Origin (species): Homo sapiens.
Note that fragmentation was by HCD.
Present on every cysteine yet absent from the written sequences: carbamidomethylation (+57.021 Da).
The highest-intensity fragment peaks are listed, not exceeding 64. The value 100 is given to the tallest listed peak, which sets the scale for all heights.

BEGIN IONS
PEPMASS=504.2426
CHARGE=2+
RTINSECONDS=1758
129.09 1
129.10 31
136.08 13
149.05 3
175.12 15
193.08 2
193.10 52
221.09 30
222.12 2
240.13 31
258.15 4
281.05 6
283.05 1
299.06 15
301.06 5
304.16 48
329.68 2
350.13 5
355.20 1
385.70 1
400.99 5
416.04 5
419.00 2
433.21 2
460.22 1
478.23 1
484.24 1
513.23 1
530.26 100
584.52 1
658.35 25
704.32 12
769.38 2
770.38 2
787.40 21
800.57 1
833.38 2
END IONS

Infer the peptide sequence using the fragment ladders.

Precursor (2+) at m/z 504.2426: neutral mass 1006.471 Da.

The y series goes from the C-terminus, and its starting value is water plus a proton (19.018):
y1 175.12: +156.10 = R
y2 304.16: +129.04 = E
y3 433.21: +129.05 = E
y4 530.26: +97.05 = P
y5 658.35: +128.09 = K
y6 787.40: +129.05 = E
From the last y ion to the whole peptide (MH+): 220.08 = tentatively G + Y, order unknown

The b series goes from the N-terminus, and its starting value is a proton (1.007):
b2 221.09: +220.08 = tentatively G + Y, order unknown
b3 350.13: +129.04 = E
b4 478.23: +128.10 = K
b6 704.32: +226.09 = tentatively E + P, order unknown
Spacing between the final b ion and MH+ minus water: 285.15 = tentatively E + R, or V + W, order unknown

Reading, N- to C-terminus: [gap 220.08]EKPEER (unresolved stretches are given as masses).

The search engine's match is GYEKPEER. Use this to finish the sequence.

GY weighs 220.085, for the gap of 220.08.
Total: 1006.472 Da calculated, 1006.471 Da from the precursor.

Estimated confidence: secure, 99%
Peak annotations:
m/z 175.12: y1
m/z 304.16: y2
m/z 433.21: y3
m/z 530.26: y4
m/z 658.35: y5
m/z 329.68: y5++
m/z 787.40: y6
m/z 221.09: b2
m/z 350.13: b3
m/z 478.23: b4
m/z 704.32: b6
m/z 513.23: y4-NH3
m/z 769.38: y6-H2O
m/z 460.22: b4-H2O
m/z 193.10: a2
m/z 240.13: internal EK-H2O
m/z 258.15: internal EK
m/z 355.20: internal EKP
m/z 484.24: internal EKPE
m/z 136.08: immonium Y